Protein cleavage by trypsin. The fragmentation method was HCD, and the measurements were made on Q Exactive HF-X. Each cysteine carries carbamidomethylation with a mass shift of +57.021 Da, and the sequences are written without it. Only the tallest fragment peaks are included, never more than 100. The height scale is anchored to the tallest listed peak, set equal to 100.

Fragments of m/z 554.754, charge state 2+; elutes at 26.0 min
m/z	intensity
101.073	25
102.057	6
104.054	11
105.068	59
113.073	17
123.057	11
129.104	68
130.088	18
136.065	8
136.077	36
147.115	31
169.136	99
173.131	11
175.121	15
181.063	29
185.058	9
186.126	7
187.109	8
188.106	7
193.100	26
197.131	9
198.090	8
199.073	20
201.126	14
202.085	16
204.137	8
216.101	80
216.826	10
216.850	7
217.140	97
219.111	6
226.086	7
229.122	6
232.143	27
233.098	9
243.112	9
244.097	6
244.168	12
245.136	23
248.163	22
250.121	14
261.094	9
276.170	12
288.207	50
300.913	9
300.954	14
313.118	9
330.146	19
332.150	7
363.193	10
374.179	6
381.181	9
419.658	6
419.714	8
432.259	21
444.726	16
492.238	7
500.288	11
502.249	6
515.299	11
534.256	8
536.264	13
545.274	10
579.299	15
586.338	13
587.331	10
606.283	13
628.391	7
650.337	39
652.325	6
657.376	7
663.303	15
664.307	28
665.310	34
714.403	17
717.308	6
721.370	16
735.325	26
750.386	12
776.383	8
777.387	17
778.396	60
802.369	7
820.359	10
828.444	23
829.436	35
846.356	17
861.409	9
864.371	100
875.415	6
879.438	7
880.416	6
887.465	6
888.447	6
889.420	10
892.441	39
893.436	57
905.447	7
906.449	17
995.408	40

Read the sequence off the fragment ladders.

The precursor sits at m/z 554.754 with charge 2+, so the neutral mass is 1107.493 Da.

The y ions, taken from the C-terminus, build up from water plus a proton (19.018):
y1 147.115: +128.097 = K
y2 248.163: +101.048 = T
y3 363.193: +115.030 = D
y4 492.238: +129.045 = E
y5 606.283: +114.045 = N
y6 735.325: +129.042 = E
y7 864.371: +129.046 = E
y8 995.408: +131.037 = M
What is left from the last y ion to MH+: 113.09 = L/I

b series, reading in from the N-terminus, initial value a proton (1.007):
b2 245.136: +244.129 = a gap (could be F + P, or L/I + M, in either order)
b3 374.179: +129.043 = E

The peptide matched here is LMEENEDTK; its mass is calculated as 1107.475 Da. The masses do not tell L from I, so that choice is not read from the ladders.

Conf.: almost certain, 99%
Fragment assignments: [(147.115, "y(1)"), (248.163, "y(2)"), (363.193, "y(3)"), (492.238, "y(4)"), (606.283, "y(5)"), (735.325, "y(6)"), (864.371, "y(7)"), (995.408, "y(8)"), (245.136, "b(2)"), (374.179, "b(3)"), (129.104, "y(1)-H2O"), (130.088, "y(1)-NH3"), (717.308, "y(6)-H2O"), (846.356, "y(7)-H2O"), (217.140, "a(2)"), (102.057, "immonium E"), (104.054, "immonium M")]
Further peaks fit a co-eluting peptide: SQNGAAM(+15.99)SIGR (2+), giving y(1) 175.121, b(2) 216.101, y(2) 232.143, b(3) 330.146, y(5) 579.299, y(6) 650.337, y(8) 778.396, y(9) 892.441